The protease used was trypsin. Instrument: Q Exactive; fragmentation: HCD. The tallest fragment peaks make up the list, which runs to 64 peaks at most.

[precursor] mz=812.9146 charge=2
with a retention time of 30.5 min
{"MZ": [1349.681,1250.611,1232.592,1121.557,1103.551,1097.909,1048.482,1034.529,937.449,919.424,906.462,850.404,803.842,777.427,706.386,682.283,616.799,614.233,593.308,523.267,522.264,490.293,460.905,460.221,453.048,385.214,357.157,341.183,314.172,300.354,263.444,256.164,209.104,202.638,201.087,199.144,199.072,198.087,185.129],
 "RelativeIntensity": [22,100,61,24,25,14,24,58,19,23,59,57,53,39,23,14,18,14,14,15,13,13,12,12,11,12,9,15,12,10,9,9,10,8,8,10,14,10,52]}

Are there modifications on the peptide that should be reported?
None.

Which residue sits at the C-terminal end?
Serine (S).

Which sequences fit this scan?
{"AIAELAHAEQSEVVAS": 0.99}

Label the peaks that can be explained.
* 185.129 = b2
* 199.144 = internal VV
* 201.087 = internal AE
* 209.104 = internal AH
* 256.164 = b3
* 314.172 = internal IAE
* 385.214 = b4
* 616.799 = b12-H2O(2+)
* 706.386 = b7
* 777.427 = b8
* 906.462 = b9
* 919.424 = y9
* 1034.529 = b10
* 1103.551 = b11-H2O
* 1121.557 = b11
* 1232.592 = b12-H2O
* 1250.611 = b12
* 1349.681 = b13

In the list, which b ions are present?
b2, b3, b4, b7, b8, b9, b10, b11, b12 and b13.

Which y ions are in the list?
y9.